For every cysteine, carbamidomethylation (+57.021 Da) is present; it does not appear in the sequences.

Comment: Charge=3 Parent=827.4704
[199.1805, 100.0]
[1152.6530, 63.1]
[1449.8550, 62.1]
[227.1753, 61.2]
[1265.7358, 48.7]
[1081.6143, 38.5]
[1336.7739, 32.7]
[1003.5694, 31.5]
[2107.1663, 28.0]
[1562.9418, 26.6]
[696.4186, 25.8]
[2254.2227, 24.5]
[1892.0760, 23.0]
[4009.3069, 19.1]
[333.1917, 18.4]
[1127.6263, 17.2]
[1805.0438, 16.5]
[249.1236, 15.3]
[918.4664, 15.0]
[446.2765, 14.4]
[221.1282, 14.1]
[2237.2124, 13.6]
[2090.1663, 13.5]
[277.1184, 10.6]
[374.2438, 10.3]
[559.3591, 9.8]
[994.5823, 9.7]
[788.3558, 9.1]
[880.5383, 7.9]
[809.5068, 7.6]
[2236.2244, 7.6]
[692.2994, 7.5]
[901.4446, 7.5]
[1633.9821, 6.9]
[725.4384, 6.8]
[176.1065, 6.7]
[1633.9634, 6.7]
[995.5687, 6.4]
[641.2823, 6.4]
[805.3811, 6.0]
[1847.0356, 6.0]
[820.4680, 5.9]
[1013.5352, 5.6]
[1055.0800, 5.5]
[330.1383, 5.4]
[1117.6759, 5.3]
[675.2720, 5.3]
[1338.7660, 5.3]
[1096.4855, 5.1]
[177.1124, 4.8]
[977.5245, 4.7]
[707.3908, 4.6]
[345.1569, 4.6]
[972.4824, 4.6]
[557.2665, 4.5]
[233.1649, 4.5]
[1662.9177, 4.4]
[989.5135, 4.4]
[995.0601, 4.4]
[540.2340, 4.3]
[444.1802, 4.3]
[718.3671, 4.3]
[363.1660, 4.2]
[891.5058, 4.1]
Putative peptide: LIFTNSGNAILALASNAIHLLWK (confidence 99%)
Mass error: -2.3 ppm
Share of listed intensity explained: 81%
Bond coverage: 19 of 22
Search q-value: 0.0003
Order not shown by the fragments: G7-N8, W22-K23
Labelled peaks: [(333.19, "y2 +WK"), (446.28, "y3 +L"), (559.36, "y4 +L"), (696.42, "y5 +H"), (809.51, "y6 +I"), (880.54, "y7 +A"), (994.58, "y8 +N"), (1081.61, "y9 +S"), (1152.65, "y10 +A"), (1265.74, "y11 +L"), (1336.77, "y12 +A"), (1449.86, "y13 +L"), (725.44, "y13^2+"), (1562.94, "y14 +I"), (1633.98, "y15 +A"), (1805.04, "y17 +GN"), (1892.08, "y18 +S"), (1003.57, "y19^2+ +N"), (2107.17, "y20 +T"), (2254.22, "y21 +F"), (1127.63, "y21^2+"), (227.18, "b2 +LI"), (374.24, "b3 +F"), (918.47, "b9"), (2236.22, "y21-H2O"), (2237.21, "y21-NH3"), (901.44, "b9-NH3"), (1013.54, "b10-H2O"), (199.18, "a2"), (221.13, "FT-CO internal"), (249.12, "FT internal"), (330.14, "SGNA internal"), (345.16, "FTN-H2O internal"), (363.17, "FTN internal")]

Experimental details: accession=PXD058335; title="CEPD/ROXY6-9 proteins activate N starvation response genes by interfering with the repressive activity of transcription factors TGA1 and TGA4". Taxonomy: Arabidopsis thaliana. Sample conditions: strain: Col-0; material: root; treatment: biotin 150 µM, 1 h; extract: streptavidin pull-down of biotinylated proteins. Proteins were subjected to digestion with trypsin. The instrument used was Q Exactive HF. Fragment m/z values are singly charged equivalents where a charge could be assigned, and as recorded otherwise.